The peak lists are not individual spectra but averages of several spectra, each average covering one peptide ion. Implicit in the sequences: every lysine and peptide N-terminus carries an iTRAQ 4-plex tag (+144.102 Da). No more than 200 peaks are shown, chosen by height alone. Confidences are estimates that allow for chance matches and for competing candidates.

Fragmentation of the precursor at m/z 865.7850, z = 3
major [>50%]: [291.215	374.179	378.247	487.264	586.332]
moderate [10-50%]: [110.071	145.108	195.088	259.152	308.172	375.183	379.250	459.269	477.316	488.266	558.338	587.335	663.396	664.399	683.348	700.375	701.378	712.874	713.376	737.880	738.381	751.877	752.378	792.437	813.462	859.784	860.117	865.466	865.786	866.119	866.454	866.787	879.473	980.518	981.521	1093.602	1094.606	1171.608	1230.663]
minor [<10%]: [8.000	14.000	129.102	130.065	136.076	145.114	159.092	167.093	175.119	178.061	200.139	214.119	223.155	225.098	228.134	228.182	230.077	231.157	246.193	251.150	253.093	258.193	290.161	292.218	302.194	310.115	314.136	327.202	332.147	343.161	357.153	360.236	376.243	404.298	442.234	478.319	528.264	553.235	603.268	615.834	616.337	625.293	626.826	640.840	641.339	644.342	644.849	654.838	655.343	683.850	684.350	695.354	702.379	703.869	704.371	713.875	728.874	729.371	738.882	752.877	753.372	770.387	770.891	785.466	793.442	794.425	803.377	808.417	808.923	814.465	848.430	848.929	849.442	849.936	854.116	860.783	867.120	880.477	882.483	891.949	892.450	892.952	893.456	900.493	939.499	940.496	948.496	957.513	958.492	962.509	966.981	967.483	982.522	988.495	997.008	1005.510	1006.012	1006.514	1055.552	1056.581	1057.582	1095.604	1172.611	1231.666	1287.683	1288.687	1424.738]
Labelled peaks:
- y1 +K, 291.22
- y2 +S, 378.25
- y3 +V, 477.32
- y4 +W, 663.40
- y5 +E, 792.44
- y6 +S, 879.47
- y7 +T, 980.52
- y8 +L, 1093.60
- y9 +H, 1230.66
- y9++, 615.83
- y10 +G, 1287.68
- y10++, 644.34
- y11 +H, 1424.74
- y11++, 712.87
- y12++ +D, 770.39
- y14++ +GV, 848.43
- y15++ +S, 891.95
- y16++ +L, 948.50
- y17++ +N, 1005.51
- b1 +N, 259.15
- b2 +D, 374.18
- b3 +L, 487.26
- b4 +V, 586.33
- b5 +N, 700.38
- b6 +L, 813.46
- b7 +S, 900.49
- b8 +G, 957.51
- b9 +V, 1056.58
- b10 +D, 1171.61
- b11++ +H, 654.84
- b12++ +G, 683.35
- b13++ +H, 751.88
- b14++ +L, 808.42
- b17++ +TSE, 966.98
- y2-H2O, 360.24
- y7-H2O, 962.51
- y11-H2O++, 703.87
- y17-NH3++, 997.01
- b2-NH3, 357.15
- b7-H2O, 882.48
- b8-H2O, 939.50
- a1, 231.16
- a3, 459.27
- a4, 558.34
- a6, 785.47
- p-H2O+++, 859.78
- p+++, 865.79
- internal-HG-CO, 167.09
- internal-HG, 195.09
- internal-NL-CO, 200.14
- internal-VN, 214.12
- internal-HL-CO, 223.16
- internal-DH-CO, 225.10
- internal-NL, 228.13
- internal-HL, 251.15
- internal-DH, 253.09
- internal-GHL, 308.17
- internal-DHG, 310.12
- internal-LVN, 327.20
- internal-HGH, 332.15
- internal-DLVN, 442.23
- imm H, 110.07
- imm W, 159.09
- tag ion, 145.11
- y1 M+1, 292.22
- b2 M+1, 375.18
- y2 M+1, 379.25
- y3 M+1, 478.32
- b3 M+1, 488.27
- b4 M+1, 587.34
- y9++ M+1, 616.34
- y10++ M+1, 644.85
- b11++ M+1, 655.34
- y4 M+1, 664.40
- b12++ M+1, 683.85
- b12++ M+2, 684.35
- b5 M+1, 701.38
- b5 M+2, 702.38
- y11-H2O++ M+1, 704.37
- y11++ M+1, 713.38
- y11++ M+2, 713.88
- b13++ M+1, 752.38
- b13++ M+2, 752.88
- b13++ M+3, 753.37
- y12++ M+1, 770.89
- y5 M+1, 793.44
- b14++ M+1, 808.92
- b6 M+1, 814.47
- y14++ M+1, 848.93
- y14++ M+2, 849.44
- y14++ M+3, 849.94
- p-H2O+++ M+1, 860.12
- p+++ M+1, 866.12
- p+++ M+2, 866.45
- p+++ M+3, 866.79
- y6 M+1, 880.48
- y15++ M+1, 892.45
- y15++ M+2, 892.95
- y15++ M+3, 893.46
- b8-H2O M+1, 940.50
- b17++ M+1, 967.48
- y7 M+1, 981.52
- y7 M+2, 982.52
- y17++ M+1, 1006.01
- y17++ M+2, 1006.51
- b9 M+1, 1057.58
- y8 M+1, 1094.61
- y8 M+2, 1095.60
- b10 M+1, 1172.61
- y9 M+1, 1231.67
- y10 M+1, 1288.69
Proposed peptides:
1. NDLVNLSGVDHGHLTSEWVSK 0.99
Formula: C108[13C]6H179N31[15N]2O36
Theoretical neutral mass: 2594.3332 Da
Matched intensity: 87%
Bonds covered: 20 of 20

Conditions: Sample: Plasmodium falciparum. For these spectra the fragmentation method was HCD.